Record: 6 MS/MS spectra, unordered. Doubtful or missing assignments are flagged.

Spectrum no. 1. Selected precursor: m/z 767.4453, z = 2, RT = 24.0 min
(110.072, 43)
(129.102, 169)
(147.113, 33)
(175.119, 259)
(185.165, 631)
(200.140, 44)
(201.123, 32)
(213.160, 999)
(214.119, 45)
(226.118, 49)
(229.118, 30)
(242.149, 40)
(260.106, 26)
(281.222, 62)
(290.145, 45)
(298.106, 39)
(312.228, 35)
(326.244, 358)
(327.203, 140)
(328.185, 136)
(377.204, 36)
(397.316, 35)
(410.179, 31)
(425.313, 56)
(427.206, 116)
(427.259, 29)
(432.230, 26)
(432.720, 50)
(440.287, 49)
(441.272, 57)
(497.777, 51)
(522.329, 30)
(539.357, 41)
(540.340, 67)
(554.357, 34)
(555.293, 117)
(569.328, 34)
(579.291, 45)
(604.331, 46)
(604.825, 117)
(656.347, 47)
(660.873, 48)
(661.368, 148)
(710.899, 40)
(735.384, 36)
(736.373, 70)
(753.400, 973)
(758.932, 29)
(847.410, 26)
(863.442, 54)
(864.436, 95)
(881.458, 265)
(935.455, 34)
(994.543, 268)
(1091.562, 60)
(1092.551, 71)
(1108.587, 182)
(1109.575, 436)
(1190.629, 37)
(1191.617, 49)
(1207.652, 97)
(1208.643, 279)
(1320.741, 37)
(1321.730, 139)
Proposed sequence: LVIVN[Deamidated]LQPTKHDR - 99%
Chemical formula: C68H116N20O20
Peak assignments: immonium H at 110.072, y1 at 175.119, a2 at 185.165, internal-N[Deamidated]L-CO at 201.123, b2 at 213.160, internal-QP at 226.118, internal-N[Deamidated]L at 229.118, internal-LQ at 242.149, y2 at 290.145, internal-VIV at 312.228, b3 at 326.244, internal-PTK at 327.203, internal-IVN[Deamidated] at 328.185, y6++ at 377.204, a4 at 397.316, y3-NH3 at 410.179, b4 at 425.313, y3 at 427.206, y7-H2O++ at 432.230, y7-NH3++ at 432.720, internal-IVN[Deamidated]L at 441.272, y8++ at 497.777, b5-H2O at 522.329, b5 at 540.340, y4 at 555.293, internal-PTKHD at 579.291, y10++ at 604.825, y5 at 656.347, y11++ at 661.368, y12++ at 710.899, y6-H2O at 735.384, y6-NH3 at 736.373, y6 at 753.400, precursor-NH3++ at 758.932, y7-H2O at 863.442, y7-NH3 at 864.436, y7 at 881.458, y8 at 994.543, y9-H2O at 1091.562, y9-NH3 at 1092.551, y9 at 1109.575, y10-H2O at 1190.629, y10-NH3 at 1191.617, y10 at 1208.643, y11 at 1321.730

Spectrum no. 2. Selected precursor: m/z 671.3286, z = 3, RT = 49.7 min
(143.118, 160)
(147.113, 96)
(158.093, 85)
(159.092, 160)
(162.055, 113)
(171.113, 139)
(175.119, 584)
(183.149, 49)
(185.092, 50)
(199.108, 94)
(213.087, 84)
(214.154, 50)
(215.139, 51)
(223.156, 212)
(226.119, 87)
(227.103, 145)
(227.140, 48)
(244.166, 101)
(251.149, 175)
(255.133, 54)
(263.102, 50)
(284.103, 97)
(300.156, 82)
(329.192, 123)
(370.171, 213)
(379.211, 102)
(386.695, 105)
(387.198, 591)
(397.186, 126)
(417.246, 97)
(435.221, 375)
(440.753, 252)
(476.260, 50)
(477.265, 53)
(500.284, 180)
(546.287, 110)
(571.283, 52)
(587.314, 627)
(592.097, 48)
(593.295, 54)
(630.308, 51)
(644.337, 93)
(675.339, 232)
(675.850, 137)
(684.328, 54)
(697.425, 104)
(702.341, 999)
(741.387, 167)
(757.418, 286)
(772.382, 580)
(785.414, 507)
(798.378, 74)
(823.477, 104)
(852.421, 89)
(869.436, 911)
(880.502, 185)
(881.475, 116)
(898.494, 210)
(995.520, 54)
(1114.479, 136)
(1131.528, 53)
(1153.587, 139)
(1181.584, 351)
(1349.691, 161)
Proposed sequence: GELRDTILD[Dehydrated]WEDSLPDR - 85%
Chemical formula: C87H134N24O31
Peak assignments: y1-NH3 at 158.093, immonium W at 159.092, y1 at 175.119, internal-PD-CO at 185.092, internal-PD at 213.087, internal-TI at 215.139, internal-D[Dehydrated]W at 284.103, b3 at 300.156, y3-NH3 at 370.171, y3 at 387.198, internal-LD[Dehydrated]W at 397.186, y4 at 500.284, b5 at 571.283, y5 at 587.314, y6-H2O at 684.328, y6 at 702.341, a7 at 757.418, b7 at 785.414, b8-NH3 at 881.475, b8 at 898.494, b9 at 995.520, y9 at 1114.479, b10 at 1181.584

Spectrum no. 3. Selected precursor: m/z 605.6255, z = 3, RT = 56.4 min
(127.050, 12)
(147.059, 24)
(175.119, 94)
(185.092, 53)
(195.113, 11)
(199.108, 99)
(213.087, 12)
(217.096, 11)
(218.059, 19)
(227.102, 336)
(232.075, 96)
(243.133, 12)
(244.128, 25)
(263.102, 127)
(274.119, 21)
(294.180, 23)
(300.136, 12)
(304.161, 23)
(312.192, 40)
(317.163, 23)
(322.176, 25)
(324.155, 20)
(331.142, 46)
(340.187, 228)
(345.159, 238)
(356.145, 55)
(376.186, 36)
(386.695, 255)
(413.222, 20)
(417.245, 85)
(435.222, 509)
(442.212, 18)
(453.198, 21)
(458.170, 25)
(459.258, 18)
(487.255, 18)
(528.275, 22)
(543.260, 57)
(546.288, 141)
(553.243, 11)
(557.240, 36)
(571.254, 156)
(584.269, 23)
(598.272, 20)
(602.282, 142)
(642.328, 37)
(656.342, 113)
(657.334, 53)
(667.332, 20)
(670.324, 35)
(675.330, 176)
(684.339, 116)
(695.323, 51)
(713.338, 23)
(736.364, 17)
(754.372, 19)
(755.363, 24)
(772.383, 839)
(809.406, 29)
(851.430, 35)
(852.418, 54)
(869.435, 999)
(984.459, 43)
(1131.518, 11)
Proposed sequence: C[Propionamide]GLPEIFDPPEELER - 75%
Peak assignments: a1 at 147.059, y1 at 175.119, internal-DP-CO at 185.092, internal-PP at 195.113, internal-PE-CO at 199.108, internal-DP at 213.087, internal-PE at 227.102, b2 at 232.075, internal-EI at 243.133, internal-FD at 263.102, y2 at 304.161, a3 at 317.163, internal-LPE-H2O at 322.176, internal-PPE at 324.155, internal-LPE at 340.187, b3 at 345.159, internal-PEE at 356.145, internal-IFD at 376.186, y6++ at 386.695, y3 at 417.245, y7++ at 435.222, b4 at 442.212, internal-PPEE at 453.198, internal-PEIF at 487.255, y4-H2O at 528.275, a5 at 543.260, y4 at 546.288, b5-H2O at 553.243, b5 at 571.254, internal-PEELE at 598.272, internal-PEIFD at 602.282, a6 at 656.342, y5 at 675.330, b6 at 684.339, internal-PPEELE at 695.323, y6-H2O at 754.372, y6-NH3 at 755.363, y6 at 772.383, y7-H2O at 851.430, y7 at 869.435, y8 at 984.459

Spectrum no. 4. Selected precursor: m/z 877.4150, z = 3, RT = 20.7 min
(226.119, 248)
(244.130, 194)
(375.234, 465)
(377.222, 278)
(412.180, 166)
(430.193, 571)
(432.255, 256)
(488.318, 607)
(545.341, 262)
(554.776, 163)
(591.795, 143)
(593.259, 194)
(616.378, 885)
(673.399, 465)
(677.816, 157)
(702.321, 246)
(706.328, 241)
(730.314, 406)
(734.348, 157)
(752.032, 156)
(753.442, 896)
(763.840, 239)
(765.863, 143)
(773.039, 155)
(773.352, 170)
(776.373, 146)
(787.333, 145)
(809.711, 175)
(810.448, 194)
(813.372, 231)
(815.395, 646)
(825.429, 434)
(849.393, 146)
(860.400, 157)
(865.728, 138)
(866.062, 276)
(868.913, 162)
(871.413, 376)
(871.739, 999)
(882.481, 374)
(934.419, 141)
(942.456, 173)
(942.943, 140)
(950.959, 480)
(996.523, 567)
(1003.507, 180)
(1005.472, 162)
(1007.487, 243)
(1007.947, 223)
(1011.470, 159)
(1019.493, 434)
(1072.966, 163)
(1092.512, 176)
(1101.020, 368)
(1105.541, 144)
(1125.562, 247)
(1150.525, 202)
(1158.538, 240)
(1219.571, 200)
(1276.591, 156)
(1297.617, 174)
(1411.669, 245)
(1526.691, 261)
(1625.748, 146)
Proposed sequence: ADKDYHFKVDND[Carbamidomethyl]ENEHQLSLR - 55%; ADKDYHFKVDNDE[Carbamidomethyl]NEHQLSLR - 15%
Same sequence; the site is what is uncertain.
Peak assignments, taking the likeliest candidate: internal-DK at 244.130, y3 at 375.234, y6++ at 377.222, b4-H2O at 412.180, b4 at 430.193, y4 at 488.318, y9-NH3++ at 554.776, b5 at 593.259, y5 at 616.378, a6 at 702.321, y11++ at 706.328, b6 at 730.314, y6 at 753.442, y12++ at 763.840, y13++ at 813.372, y19+++ at 815.395, y14-NH3++ at 868.913, precursor-H2O+++ at 871.413, precursor-NH3+++ at 871.739, y7 at 882.481, y15-NH3++ at 942.456, y15++ at 950.959, y8 at 996.523, b8 at 1005.472, y16++ at 1019.493, y17-NH3++ at 1092.512, y17++ at 1101.020, y9 at 1125.562, y18++ at 1158.538, b10 at 1219.571, y10 at 1297.617, y11 at 1411.669, y12 at 1526.691, y13 at 1625.748

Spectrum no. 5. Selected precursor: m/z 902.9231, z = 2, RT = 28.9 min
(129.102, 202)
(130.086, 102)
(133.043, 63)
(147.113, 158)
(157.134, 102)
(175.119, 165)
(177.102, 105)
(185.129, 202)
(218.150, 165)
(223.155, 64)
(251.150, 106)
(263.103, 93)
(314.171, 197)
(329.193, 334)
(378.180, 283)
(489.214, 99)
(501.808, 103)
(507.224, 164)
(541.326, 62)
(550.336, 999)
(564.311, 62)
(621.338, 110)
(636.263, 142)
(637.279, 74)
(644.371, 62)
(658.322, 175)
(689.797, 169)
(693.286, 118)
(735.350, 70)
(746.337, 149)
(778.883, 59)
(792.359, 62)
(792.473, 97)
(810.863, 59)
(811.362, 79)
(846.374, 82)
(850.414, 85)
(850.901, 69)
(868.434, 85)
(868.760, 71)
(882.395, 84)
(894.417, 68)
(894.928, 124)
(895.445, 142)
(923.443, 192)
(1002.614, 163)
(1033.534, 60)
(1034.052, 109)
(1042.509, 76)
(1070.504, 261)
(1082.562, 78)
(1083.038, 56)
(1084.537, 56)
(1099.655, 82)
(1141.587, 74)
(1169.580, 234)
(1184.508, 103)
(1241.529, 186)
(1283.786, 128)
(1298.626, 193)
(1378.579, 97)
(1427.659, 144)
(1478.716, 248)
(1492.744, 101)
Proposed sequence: LAELHGNM[Carbamidomethyl]FVEEC[Carbamidomethyl]AK - 70%
Peak assignments: y1-H2O at 129.102, y1-NH3 at 130.086, immonium C(cam) at 133.043, y1 at 147.113, a2 at 157.134, b2 at 185.129, y2 at 218.150, internal-LH-CO at 223.155, internal-LH at 251.150, b3 at 314.171, y3 at 378.180, y4-H2O at 489.214, y4 at 507.224, b5 at 564.311, b6 at 621.338, y5 at 636.263, y11++ at 689.797, y12++ at 746.337, y13++ at 810.863, y13++ 13C at 811.362, y14++ at 846.374, y7 at 882.395, precursor-NH3++ at 894.417, a8 at 895.445, b8 at 923.443, a9 at 1042.509, b9 at 1070.504, a10 at 1141.587, b10 at 1169.580, y9 at 1184.508, y10 at 1241.529, b11 at 1298.626, y11 at 1378.579, b12 at 1427.659

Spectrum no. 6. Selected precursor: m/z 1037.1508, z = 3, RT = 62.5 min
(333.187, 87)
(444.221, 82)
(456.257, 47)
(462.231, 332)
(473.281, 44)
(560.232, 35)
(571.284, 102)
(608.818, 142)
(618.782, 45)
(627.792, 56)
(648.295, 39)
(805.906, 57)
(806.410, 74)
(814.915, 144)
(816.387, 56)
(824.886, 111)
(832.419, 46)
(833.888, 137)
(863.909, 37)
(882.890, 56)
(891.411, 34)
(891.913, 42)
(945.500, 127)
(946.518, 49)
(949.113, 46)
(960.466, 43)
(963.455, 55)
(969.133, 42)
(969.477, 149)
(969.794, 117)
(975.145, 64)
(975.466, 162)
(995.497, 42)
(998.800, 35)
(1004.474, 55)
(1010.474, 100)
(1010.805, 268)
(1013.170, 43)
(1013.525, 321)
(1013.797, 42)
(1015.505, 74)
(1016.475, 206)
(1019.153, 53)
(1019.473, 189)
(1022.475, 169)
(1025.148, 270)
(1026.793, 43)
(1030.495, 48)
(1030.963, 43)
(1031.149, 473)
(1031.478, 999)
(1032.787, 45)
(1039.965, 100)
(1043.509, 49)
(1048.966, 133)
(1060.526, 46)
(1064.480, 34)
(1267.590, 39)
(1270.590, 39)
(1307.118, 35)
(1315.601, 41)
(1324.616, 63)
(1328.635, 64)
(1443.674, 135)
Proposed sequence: GELRDTILDWEDSLPDRDLALADEASR, carrying a calcium ion in place of two protons (+37.947 Da) at an undetermined site - 40%
Peak assignments: y3 at 333.187, y4-H2O at 444.221, b4 at 456.257, y4 at 462.231, y5-NH3 at 560.232, b5 at 571.284, y11++ at 608.818, y6 at 648.295, y15-H2O++ at 824.886, y8 at 832.419, y15++ at 833.888, y16-NH3++ at 882.890, y16++ at 891.411, y16++ 13C at 891.913, y9 at 945.500, b9 at 1013.525, precursor-H2O+++ at 1031.149, precursor-NH3+++ at 1031.478, y18-H2O++ at 1039.965, y10-NH3 at 1043.509, y18++ at 1048.966, y10 at 1060.526, b23-H2O++ at 1315.601, b23++ at 1324.616, b12 at 1443.674

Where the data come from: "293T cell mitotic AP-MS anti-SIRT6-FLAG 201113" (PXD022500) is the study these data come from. Biological source: Homo sapiens. Experimental condition: strain: HEK293T; material: cells; treatment: paclitaxel (mitotic arrest); time: mitosis; medium: DMEM with 10% fetal bovine serum; extract: anti-FLAG immunoprecipitation, in-gel digest. The digestion used trypsin. Tandem mass spectra were obtained on Q Exactive HF by means of HCD fragmentation.